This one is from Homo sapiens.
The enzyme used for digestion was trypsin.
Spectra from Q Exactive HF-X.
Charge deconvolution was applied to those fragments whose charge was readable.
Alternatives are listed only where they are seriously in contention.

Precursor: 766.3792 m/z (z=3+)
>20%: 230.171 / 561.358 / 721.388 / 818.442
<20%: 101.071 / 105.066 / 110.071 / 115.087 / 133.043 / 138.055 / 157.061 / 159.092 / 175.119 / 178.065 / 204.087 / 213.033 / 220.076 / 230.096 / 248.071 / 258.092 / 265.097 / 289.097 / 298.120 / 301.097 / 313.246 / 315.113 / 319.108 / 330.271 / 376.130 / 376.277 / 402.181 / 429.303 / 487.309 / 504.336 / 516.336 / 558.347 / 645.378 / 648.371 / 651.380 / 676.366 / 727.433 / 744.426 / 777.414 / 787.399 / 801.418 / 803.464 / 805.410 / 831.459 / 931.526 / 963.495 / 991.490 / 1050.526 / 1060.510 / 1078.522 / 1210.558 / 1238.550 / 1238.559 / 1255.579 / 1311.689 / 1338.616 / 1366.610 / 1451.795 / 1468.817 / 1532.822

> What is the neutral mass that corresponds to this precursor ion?
Result 2296.116 Da; calc: (m/z − 1.00728) × 3.

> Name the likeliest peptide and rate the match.
  C(+57.02)SAK(+229.16)EWSC(+57.02)QLPC(+57.02)GQK(+229.16)	99%

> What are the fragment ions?
818.44	y5
230.17	whole tag
561.36	y3
721.39	y4
376.28	y1
805.41	b5
159.09	immonium W
991.49	b6
963.50	a6
676.37	b4
133.04	a1
1078.52	b7
248.07	b2
289.10	internal C(+57.02)Q
258.09	internal PC(+57.02)
230.10	internal PC(+57.02)-CO
504.34	y2
931.53	y6
101.07	immonium Q
1060.51	b7-H2O
1366.61	b9
220.08	a2
777.41	a5
487.31	y2-NH3
376.13	internal SC(+57.02)Q
516.34	internal SAK(+229.16)
645.38	internal SAK(+229.16)E
648.37	a4
1238.55	b8
1050.53	a7
801.42	y5-NH3
558.35	internal AK(+229.16)E
429.30	internal AK(+229.16)
1210.56	a8
301.10	b3-H2O
319.11	b3
744.43	internal AK(+229.16)EW
1338.62	a9
402.18	internal C(+57.02)QL
315.11	internal PC(+57.02)G
787.40	b5-H2O

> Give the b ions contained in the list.
b2, b3, b4, b5, b6, b7, b8 and b9.

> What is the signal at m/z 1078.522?
m/z: 1078.522 | Ion: b7 | Description: the first 7 residues (CSAKEWS), charge 1+